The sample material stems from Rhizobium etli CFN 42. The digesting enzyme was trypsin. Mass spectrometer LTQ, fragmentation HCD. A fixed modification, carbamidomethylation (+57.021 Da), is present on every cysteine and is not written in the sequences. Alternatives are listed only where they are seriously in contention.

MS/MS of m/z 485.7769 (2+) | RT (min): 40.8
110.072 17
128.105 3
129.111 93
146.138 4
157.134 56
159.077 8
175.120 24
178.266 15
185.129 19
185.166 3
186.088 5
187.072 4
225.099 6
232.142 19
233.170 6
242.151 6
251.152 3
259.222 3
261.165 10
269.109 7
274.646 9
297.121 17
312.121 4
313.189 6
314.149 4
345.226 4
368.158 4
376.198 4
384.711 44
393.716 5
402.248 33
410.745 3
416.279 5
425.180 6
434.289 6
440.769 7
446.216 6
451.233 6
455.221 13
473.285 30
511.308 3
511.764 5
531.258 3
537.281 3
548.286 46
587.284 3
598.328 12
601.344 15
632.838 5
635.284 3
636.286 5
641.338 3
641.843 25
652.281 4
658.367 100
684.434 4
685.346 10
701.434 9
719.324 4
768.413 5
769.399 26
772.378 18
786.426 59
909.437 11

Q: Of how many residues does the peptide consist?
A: It has 10 residues.

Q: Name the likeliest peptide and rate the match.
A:
- ALQGQAGIGR	near certain

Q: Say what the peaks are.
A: 175.120 y1 | 232.142 y2 | 345.226 y3 | 402.248 y4 | 473.285 y5 | 601.344 y6 | 658.367 y7 | 786.426 y8 | 393.716 y8(2+) | 185.129 b2 | 313.189 b3 | 641.338 y7-NH3 | 769.399 y8-NH3 | 157.134 a2 | 186.088 QG internal | 242.151 LQ internal | 314.149 QGQ internal

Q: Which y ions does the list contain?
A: y1, y2, y3, y4, y5, y6, y7 and y8.

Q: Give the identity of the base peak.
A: The m/z 658.367 peak is y7, meaning the last 7 residues (GQAGIGR), charge 1+.

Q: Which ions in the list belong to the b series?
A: b2 and b3.

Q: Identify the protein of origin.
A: Probable acriflavin resistance protein (Transporter protein) (RHE_CH03299, Q2K523), residues 164 to 173.